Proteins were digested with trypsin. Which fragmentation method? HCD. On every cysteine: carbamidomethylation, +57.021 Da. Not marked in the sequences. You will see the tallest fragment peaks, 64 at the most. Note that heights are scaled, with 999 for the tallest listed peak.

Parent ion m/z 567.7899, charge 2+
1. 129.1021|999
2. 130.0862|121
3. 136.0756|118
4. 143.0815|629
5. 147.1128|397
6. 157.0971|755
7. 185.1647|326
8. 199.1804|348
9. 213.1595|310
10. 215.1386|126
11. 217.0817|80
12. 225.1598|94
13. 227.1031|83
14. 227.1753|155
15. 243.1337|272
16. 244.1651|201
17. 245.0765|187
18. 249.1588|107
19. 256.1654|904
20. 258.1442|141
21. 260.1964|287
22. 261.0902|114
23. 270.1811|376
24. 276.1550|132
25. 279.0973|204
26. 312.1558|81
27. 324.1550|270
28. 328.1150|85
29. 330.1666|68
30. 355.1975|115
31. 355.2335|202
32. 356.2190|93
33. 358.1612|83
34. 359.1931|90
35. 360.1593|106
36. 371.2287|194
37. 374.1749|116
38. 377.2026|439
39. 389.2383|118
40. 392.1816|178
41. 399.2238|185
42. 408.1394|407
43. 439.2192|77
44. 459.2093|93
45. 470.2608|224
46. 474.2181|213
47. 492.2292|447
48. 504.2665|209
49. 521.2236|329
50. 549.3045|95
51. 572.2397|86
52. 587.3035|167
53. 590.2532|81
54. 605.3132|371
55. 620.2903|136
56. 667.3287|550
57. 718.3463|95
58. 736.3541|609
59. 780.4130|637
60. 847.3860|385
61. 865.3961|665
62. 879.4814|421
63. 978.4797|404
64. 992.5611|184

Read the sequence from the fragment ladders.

Since the precursor at m/z 567.7899 has charge 2+, its neutral mass is 1133.565 Da.

y ions: C-terminus first, starting mass water plus a proton (19.018):
y1 147.1128: +128.0950 = K
y2 276.1550: +129.0422 = E
y3 377.2026: +101.0476 = T
y4 492.2292: +115.0266 = D
y5 605.3132: +113.0840 = L/I
y6 736.3541: +131.0409 = M
y7 865.3961: +129.0420 = E
y8 978.4797: +113.0836 = L/I
The gap from the last y ion to the whole peptide (MH+) is 156.09, which corresponds to tentatively R, or G + V, order unknown

b-ion ladder, read starting at the N-terminus, from a single proton (1.007):
b? 157.0971: +156.0898 = tentatively R, or G + V, order unknown
b? 270.1811: +113.0840 = L/I
b? 399.2238: +129.0427 = E

Reading, N- to C-terminus: (156.0898 Da)LEMLDTEK (unresolved stretches are given as masses). Read L as L or I.

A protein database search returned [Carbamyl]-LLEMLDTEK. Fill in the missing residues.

156.0898 Da is [Carbamyl]-L, whose residues add up to 156.090.
Calculated mass 1133.564 Da; observed 1133.565 Da.

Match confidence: high
Ion assignments: [(129.1021, "a1"), (130.0862, "y1-NH3"), (147.1128, "y1"), (157.0971, "b1"), (215.1386, "int LE-CO"), (217.0817, "int DT"), (243.1337, "int LE"), (258.1442, "y2-H2O"), (261.0902, "int EM"), (270.1811, "b2"), (276.1550, "y2"), (312.1558, "int LDT-H2O"), (330.1666, "int LDT"), (359.1931, "y3-H2O"), (360.1593, "int MLD"), (371.2287, "a3"), (374.1749, "int LEM"), (377.2026, "y3"), (399.2238, "b3"), (459.2093, "int LDTE"), (474.2181, "y4-H2O"), (492.2292, "y4"), (587.3035, "y5-H2O"), (605.3132, "y5"), (718.3463, "y6-H2O"), (736.3541, "y6"), (847.3860, "y7-H2O"), (865.3961, "y7"), (978.4797, "y8")]